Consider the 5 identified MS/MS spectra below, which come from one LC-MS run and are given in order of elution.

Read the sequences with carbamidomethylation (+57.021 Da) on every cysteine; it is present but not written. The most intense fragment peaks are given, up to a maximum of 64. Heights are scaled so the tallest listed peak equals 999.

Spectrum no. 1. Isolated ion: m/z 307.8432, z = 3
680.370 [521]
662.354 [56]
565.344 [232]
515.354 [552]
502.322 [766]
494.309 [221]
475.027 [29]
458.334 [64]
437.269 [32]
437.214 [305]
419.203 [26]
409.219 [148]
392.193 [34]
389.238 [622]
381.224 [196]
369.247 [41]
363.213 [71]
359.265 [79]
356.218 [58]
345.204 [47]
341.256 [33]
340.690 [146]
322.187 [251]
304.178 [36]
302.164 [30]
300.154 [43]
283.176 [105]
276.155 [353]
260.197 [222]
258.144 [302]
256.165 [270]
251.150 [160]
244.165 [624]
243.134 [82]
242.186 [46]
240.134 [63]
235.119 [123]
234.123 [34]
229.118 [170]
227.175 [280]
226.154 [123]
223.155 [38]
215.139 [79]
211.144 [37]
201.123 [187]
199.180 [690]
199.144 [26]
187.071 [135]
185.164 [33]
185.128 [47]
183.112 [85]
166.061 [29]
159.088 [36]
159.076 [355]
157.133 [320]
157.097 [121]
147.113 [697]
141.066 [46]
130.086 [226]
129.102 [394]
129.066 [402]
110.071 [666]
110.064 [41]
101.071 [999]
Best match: GAIDALHPK
P(correct): 99%
Fragment assignments:
680.370 [521] = y6
662.354 [56] = y6-18
565.344 [232] = y5
515.354 [552] = n/a
502.322 [766] = n/a
494.309 [221] = y4
475.027 [29] = n/a
458.334 [64] = n/a
437.269 [32] = n/a
437.214 [305] = internal DALH
419.203 [26] = n/a
409.219 [148] = n/a
392.193 [34] = n/a
389.238 [622] = n/a
381.224 [196] = y3
369.247 [41] = n/a
363.213 [71] = y3-18
359.265 [79] = n/a
356.218 [58] = n/a
345.204 [47] = n/a
341.256 [33] = n/a
340.690 [146] = y6(2+)
322.187 [251] = internal ALH
304.178 [36] = n/a
302.164 [30] = p-17(3+)
300.154 [43] = internal AID
283.176 [105] = y5(2+)
276.155 [353] = n/a
260.197 [222] = n/a
258.144 [302] = n/a
256.165 [270] = n/a
251.150 [160] = n/a
244.165 [624] = y2
243.134 [82] = n/a
242.186 [46] = n/a
240.134 [63] = n/a
235.119 [123] = n/a
234.123 [34] = n/a
229.118 [170] = n/a
227.175 [280] = n/a
226.154 [123] = y2-18
223.155 [38] = n/a
215.139 [79] = n/a
211.144 [37] = n/a
201.123 [187] = n/a
199.180 [690] = n/a
199.144 [26] = n/a
187.071 [135] = n/a
185.164 [33] = n/a
185.128 [47] = n/a
183.112 [85] = n/a
166.061 [29] = n/a
159.088 [36] = n/a
159.076 [355] = n/a
157.133 [320] = n/a
157.097 [121] = n/a
147.113 [697] = y1
141.066 [46] = n/a
130.086 [226] = y1-17
129.102 [394] = y1-18
129.066 [402] = b2
110.071 [666] = imm. H
110.064 [41] = n/a
101.071 [999] = a2

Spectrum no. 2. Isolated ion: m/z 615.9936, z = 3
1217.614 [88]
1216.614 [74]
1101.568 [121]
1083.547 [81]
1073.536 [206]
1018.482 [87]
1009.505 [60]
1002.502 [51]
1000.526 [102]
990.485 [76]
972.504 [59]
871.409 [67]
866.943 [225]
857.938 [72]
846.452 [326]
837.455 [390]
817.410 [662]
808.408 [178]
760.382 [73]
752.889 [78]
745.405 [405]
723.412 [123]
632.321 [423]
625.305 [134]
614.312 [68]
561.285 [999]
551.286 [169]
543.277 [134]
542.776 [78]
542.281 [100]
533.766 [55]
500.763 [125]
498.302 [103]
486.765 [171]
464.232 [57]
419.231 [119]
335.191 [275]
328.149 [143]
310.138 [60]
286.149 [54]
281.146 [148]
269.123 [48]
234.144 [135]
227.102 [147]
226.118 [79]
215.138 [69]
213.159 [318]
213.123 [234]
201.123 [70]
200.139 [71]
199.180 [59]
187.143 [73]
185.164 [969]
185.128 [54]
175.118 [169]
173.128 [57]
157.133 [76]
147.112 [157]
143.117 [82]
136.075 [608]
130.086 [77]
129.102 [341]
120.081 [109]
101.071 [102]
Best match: LVERPQNYTLAPETSK
P(correct): 99%
Fragment assignments:
1217.614 [88] = n/a
1216.614 [74] = n/a
1101.568 [121] = b9
1083.547 [81] = b9-18
1073.536 [206] = n/a
1018.482 [87] = n/a
1009.505 [60] = n/a
1002.502 [51] = n/a
1000.526 [102] = b8
990.485 [76] = n/a
972.504 [59] = n/a
871.409 [67] = n/a
866.943 [225] = y15(2+)
857.938 [72] = y15-18(2+)
846.452 [326] = y8
837.455 [390] = b7
817.410 [662] = y14(2+)
808.408 [178] = y14-18(2+)
760.382 [73] = n/a
752.889 [78] = y13(2+)
745.405 [405] = y7
723.412 [123] = b6
632.321 [423] = y6
625.305 [134] = n/a
614.312 [68] = y6-18
561.285 [999] = y5
551.286 [169] = b9(2+)
543.277 [134] = y5-18
542.776 [78] = b9-17(2+)
542.281 [100] = b9-18(2+)
533.766 [55] = n/a
500.763 [125] = b8(2+)
498.302 [103] = b4
486.765 [171] = n/a
464.232 [57] = y4
419.231 [119] = b7(2+)
335.191 [275] = y3
328.149 [143] = internal PET
310.138 [60] = internal PET-18
286.149 [54] = internal ER
281.146 [148] = y5(2+)
269.123 [48] = n/a
234.144 [135] = y2
227.102 [147] = internal PE
226.118 [79] = internal PQ
215.138 [69] = internal TL
213.159 [318] = b2
213.123 [234] = n/a
201.123 [70] = n/a
200.139 [71] = n/a
199.180 [59] = n/a
187.143 [73] = internal TL-28
185.164 [969] = a2
185.128 [54] = internal LA
175.118 [169] = n/a
173.128 [57] = n/a
157.133 [76] = internal LA-28
147.112 [157] = y1
143.117 [82] = n/a
136.075 [608] = imm. Y
130.086 [77] = y1-17
129.102 [341] = y1-18
120.081 [109] = n/a
101.071 [102] = imm. Q

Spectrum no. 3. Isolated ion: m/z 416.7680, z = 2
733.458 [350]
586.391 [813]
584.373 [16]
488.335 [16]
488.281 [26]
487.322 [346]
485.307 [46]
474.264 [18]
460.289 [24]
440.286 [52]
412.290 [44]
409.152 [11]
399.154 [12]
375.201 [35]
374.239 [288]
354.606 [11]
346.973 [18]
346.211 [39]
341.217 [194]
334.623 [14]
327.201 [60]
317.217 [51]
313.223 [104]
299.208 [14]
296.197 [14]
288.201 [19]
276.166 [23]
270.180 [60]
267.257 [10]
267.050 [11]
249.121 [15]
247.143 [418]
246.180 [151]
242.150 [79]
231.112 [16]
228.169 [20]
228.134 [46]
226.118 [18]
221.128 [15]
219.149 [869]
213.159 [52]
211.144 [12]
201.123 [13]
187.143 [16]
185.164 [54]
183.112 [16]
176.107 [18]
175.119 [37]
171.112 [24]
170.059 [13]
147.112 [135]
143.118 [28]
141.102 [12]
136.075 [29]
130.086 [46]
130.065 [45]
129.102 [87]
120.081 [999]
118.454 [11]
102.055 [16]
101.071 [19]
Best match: VFVIGAVK
P(correct): 99%
Fragment assignments:
733.458 [350] = y7
586.391 [813] = y6
584.373 [16] = n/a
488.335 [16] = n/a
488.281 [26] = n/a
487.322 [346] = y5
485.307 [46] = n/a
474.264 [18] = n/a
460.289 [24] = n/a
440.286 [52] = n/a
412.290 [44] = n/a
409.152 [11] = n/a
399.154 [12] = n/a
375.201 [35] = n/a
374.239 [288] = y4
354.606 [11] = n/a
346.973 [18] = n/a
346.211 [39] = b3
341.217 [194] = internal VIGA
334.623 [14] = n/a
327.201 [60] = n/a
317.217 [51] = y3
313.223 [104] = n/a
299.208 [14] = y3-18
296.197 [14] = n/a
288.201 [19] = n/a
276.166 [23] = n/a
270.180 [60] = internal VIG
267.257 [10] = n/a
267.050 [11] = n/a
249.121 [15] = n/a
247.143 [418] = b2
246.180 [151] = y2
242.150 [79] = internal IGA
231.112 [16] = n/a
228.169 [20] = y2-18
228.134 [46] = internal GAV
226.118 [18] = n/a
221.128 [15] = n/a
219.149 [869] = a2
213.159 [52] = internal VI
211.144 [12] = n/a
201.123 [13] = n/a
187.143 [16] = n/a
185.164 [54] = internal VI-28
183.112 [16] = n/a
176.107 [18] = n/a
175.119 [37] = n/a
171.112 [24] = internal IG
170.059 [13] = n/a
147.112 [135] = y1
143.118 [28] = internal IG-28
141.102 [12] = n/a
136.075 [29] = n/a
130.086 [46] = y1-17
130.065 [45] = n/a
129.102 [87] = y1-18
120.081 [999] = imm. F
118.454 [11] = n/a
102.055 [16] = n/a
101.071 [19] = n/a

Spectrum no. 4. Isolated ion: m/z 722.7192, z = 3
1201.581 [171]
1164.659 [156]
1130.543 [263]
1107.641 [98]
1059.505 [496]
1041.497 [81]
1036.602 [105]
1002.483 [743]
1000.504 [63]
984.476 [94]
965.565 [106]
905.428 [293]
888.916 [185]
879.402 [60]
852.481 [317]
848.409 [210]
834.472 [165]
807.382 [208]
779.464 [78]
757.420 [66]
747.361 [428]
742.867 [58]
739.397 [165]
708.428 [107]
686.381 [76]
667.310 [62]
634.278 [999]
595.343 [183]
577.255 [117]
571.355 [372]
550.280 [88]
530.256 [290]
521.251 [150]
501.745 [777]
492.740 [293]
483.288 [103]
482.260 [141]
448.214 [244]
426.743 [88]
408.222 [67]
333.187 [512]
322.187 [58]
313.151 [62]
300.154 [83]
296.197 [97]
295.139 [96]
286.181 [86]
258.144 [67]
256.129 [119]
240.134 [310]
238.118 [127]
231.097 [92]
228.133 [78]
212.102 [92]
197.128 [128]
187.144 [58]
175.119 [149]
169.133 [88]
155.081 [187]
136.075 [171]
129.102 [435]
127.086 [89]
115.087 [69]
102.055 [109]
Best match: EKPVVGEIIAAGPGTIGEDGTR
P(correct): 98%
Fragment assignments:
1201.581 [171] = y13
1164.659 [156] = b12
1130.543 [263] = y12
1107.641 [98] = b11
1059.505 [496] = y11
1041.497 [81] = y11-18
1036.602 [105] = b10
1002.483 [743] = y10
1000.504 [63] = n/a
984.476 [94] = y10-18
965.565 [106] = b9
905.428 [293] = y9
888.916 [185] = n/a
879.402 [60] = n/a
852.481 [317] = b8
848.409 [210] = y8
834.472 [165] = b8-18
807.382 [208] = n/a
779.464 [78] = n/a
757.420 [66] = n/a
747.361 [428] = y7
742.867 [58] = n/a
739.397 [165] = b7
708.428 [107] = n/a
686.381 [76] = n/a
667.310 [62] = n/a
634.278 [999] = y6
595.343 [183] = internal PVVGEI
577.255 [117] = y5
571.355 [372] = n/a
550.280 [88] = n/a
530.256 [290] = y11(2+)
521.251 [150] = y11-18(2+)
501.745 [777] = y10(2+)
492.740 [293] = y10-18(2+)
483.288 [103] = b9(2+)
482.260 [141] = internal PVVGE
448.214 [244] = y4
426.743 [88] = b8(2+)
408.222 [67] = n/a
333.187 [512] = y3
322.187 [58] = n/a
313.151 [62] = internal GPGT
300.154 [83] = internal GEI
296.197 [97] = internal PVV
295.139 [96] = n/a
286.181 [86] = n/a
258.144 [67] = b2
256.129 [119] = internal PGT
240.134 [310] = b2-18
238.118 [127] = internal PGT-18
231.097 [92] = n/a
228.133 [78] = n/a
212.102 [92] = internal GPG
197.128 [128] = internal PV
187.144 [58] = n/a
175.119 [149] = y1
169.133 [88] = internal PV-28
155.081 [187] = internal GP
136.075 [171] = n/a
129.102 [435] = n/a
127.086 [89] = internal GP-28
115.087 [69] = n/a
102.055 [109] = a1

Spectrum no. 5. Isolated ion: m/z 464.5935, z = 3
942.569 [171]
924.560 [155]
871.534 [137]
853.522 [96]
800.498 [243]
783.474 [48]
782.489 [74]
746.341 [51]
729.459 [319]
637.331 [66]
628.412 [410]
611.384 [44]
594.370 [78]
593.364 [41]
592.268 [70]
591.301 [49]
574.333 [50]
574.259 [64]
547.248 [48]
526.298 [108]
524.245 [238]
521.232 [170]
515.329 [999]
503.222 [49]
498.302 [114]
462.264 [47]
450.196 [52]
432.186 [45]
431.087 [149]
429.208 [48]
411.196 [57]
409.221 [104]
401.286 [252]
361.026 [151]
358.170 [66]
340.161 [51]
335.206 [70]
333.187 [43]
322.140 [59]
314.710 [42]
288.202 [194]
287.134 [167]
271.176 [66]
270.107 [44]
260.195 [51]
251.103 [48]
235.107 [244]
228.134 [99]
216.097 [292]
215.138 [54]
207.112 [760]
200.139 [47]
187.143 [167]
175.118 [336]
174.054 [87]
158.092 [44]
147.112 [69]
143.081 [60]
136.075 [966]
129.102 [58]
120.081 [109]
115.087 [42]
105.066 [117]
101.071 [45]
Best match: AYSQAAATLNLLR
P(correct): 99%
Fragment assignments:
942.569 [171] = y9
924.560 [155] = y9-18
871.534 [137] = y8
853.522 [96] = y8-18
800.498 [243] = y7
783.474 [48] = y7-17
782.489 [74] = y7-18
746.341 [51] = b8-18
729.459 [319] = y6
637.331 [66] = n/a
628.412 [410] = y5
611.384 [44] = y5-17
594.370 [78] = n/a
593.364 [41] = n/a
592.268 [70] = b6
591.301 [49] = n/a
574.333 [50] = n/a
574.259 [64] = b6-18
547.248 [48] = n/a
526.298 [108] = n/a
524.245 [238] = n/a
521.232 [170] = b5
515.329 [999] = y4
503.222 [49] = b5-18
498.302 [114] = y4-17
462.264 [47] = n/a
450.196 [52] = b4
432.186 [45] = b4-18
431.087 [149] = n/a
429.208 [48] = n/a
411.196 [57] = n/a
409.221 [104] = n/a
401.286 [252] = y3
361.026 [151] = n/a
358.170 [66] = internal SQAA
340.161 [51] = n/a
335.206 [70] = n/a
333.187 [43] = n/a
322.140 [59] = b3
314.710 [42] = y5(2+)
288.202 [194] = y2
287.134 [167] = internal SQA
271.176 [66] = y2-17
270.107 [44] = n/a
260.195 [51] = n/a
251.103 [48] = internal YS
235.107 [244] = b2
228.134 [99] = internal LN
216.097 [292] = internal SQ
215.138 [54] = internal TL
207.112 [760] = a2
200.139 [47] = internal LN-28
187.143 [167] = internal TL-28
175.118 [336] = y1
174.054 [87] = n/a
158.092 [44] = y1-17
147.112 [69] = n/a
143.081 [60] = internal AA
136.075 [966] = imm. Y
129.102 [58] = n/a
120.081 [109] = n/a
115.087 [42] = internal AA-28
105.066 [117] = n/a
101.071 [45] = imm. Q

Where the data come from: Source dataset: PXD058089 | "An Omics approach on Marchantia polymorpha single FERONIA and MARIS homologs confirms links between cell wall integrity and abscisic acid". Organism: Marchantia polymorpha. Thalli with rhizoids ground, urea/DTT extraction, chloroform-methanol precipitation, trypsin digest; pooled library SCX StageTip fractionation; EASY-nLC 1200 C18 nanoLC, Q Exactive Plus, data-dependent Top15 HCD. The sample: run type: fraction series; material: thallus with rhizoids; pooled conditions: Tak-1, Tak-2, Mpfer-1, Mpmri-1; extract: strong cation exchange fractionation; fraction: SCX fraction 7. Proteolysis: trypsin. Acquisition: HCD on Q Exactive Plus.